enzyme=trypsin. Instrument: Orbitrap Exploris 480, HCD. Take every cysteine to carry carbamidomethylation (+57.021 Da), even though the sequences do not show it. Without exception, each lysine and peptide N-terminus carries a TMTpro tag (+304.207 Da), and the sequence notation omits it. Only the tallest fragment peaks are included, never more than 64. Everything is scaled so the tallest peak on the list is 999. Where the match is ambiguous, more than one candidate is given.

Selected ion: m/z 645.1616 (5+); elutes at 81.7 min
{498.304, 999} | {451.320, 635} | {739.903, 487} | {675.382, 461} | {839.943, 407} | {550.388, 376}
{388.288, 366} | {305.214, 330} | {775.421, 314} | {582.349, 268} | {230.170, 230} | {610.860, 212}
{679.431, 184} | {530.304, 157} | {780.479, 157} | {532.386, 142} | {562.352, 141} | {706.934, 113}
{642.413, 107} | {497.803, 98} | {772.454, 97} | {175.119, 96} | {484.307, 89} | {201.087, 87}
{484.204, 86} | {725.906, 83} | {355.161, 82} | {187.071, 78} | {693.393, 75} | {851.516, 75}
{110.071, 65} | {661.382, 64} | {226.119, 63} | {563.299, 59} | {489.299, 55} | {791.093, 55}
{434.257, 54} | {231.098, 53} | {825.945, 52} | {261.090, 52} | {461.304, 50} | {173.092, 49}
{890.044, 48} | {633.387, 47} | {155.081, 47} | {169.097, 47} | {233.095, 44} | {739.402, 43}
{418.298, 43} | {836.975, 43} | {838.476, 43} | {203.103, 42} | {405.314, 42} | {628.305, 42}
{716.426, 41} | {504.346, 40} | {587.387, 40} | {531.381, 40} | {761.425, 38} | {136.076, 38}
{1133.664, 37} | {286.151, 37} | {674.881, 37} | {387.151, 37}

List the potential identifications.
EEKPAGEEAEMEKATEVK
Conf.: 99%

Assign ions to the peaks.
ion	m/z
b3(2+)	498.30
y1	451.32
b8(2+)	739.90
b7(2+)	675.38
b10(2+)	839.94
y2	550.39
cleaved tag	305.21
b9(2+)	775.42
b5(2+)	582.35
b6(2+)	610.86
y3	679.43
y4	780.48
int. EK	562.35
y7(2+)	706.93
y6(2+)	642.41
y8(2+)	772.45
int. EA	201.09
int. PAGEE	484.20
int. PAGE	355.16
int. GE	187.07
int. MEK	693.39
y5	851.52
int. PAG	226.12
b2	563.30
b3-18(2+)	489.30
b13(3+)	791.09
b1	434.26
int. TE	231.10
int. EM	261.09
int. AT	173.09
int. EKA	633.39
int. AT-18	155.08
int. PA	169.10
int. EM-28	233.10
y9(2+)	836.98
int. TE-28	203.10
int. KA	504.35
int. AGEE	387.15

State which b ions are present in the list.
b1, b2, b3, b5, b6, b7, b8, b9, b10 and b13.

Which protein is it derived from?
CapZ-interacting protein (RCSD1, Q6JBY9), residues 301 to 318.

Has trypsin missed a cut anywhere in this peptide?
No cut occurred after K13, so the count is 1.

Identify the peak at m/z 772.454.
The peak at m/z 772.454 is the ion y8(2+), which here means the last 8 residues (MEKATEVK), charge 2+.